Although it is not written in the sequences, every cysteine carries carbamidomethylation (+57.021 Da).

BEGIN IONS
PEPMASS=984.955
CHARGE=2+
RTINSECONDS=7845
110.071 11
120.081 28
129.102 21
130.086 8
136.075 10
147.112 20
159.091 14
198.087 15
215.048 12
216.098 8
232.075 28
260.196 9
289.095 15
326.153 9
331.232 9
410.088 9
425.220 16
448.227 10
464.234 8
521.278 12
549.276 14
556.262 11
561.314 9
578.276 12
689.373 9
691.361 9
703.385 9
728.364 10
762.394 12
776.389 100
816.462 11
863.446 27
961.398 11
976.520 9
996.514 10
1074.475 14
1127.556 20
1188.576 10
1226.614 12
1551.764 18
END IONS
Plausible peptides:
1) ACGEPPMVMSCSALFALK, probability 99%
PTMs: only the fixed ones; Chemical formula: C84H137N21O25S4; Cleavages seen: 9 of 17; Protein: FAD-binding PCMH-type domain-containing protein (DPMN_053546, A0A9D4CMA9); Observed mass: 1967.895 Da; Order not shown by the fragments: A1-C2, P5-M7, S10-F15
Peak labels:
F immonium: 120.081
y1-H2O+: 129.102
y1-NH3+: 130.086
y1+: 147.112
b2+: 232.075
y2+: 260.196
b3+: 289.095
int(PPM): 326.153
y3+: 331.232
int(PPMV): 425.220
int(PPMVM): 556.262
y14++: 776.389
y9+: 996.514
y10+: 1127.556
y11+: 1226.614
y14+: 1551.764
Further peaks fit a co-eluting peptide: AAIPNHVIQM(+15.99)LNNFPSNLHPM(+15.99)SQFSAAITALNTESK (4+), giving y4+ 464.234, y5+ 578.276, y6+ 691.361, b7+ 703.385, y7+ 762.394, y8+ 863.446

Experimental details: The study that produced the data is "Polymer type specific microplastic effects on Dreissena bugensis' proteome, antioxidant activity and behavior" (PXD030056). Sample source (organism): Dreissena rostriformis bugensis. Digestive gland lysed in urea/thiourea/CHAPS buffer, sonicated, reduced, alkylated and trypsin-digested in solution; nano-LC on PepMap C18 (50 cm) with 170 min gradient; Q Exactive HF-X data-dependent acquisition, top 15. Sample details: material: digestive gland. Proteins were proteolysed with trypsin. The data come from Q Exactive HF-X.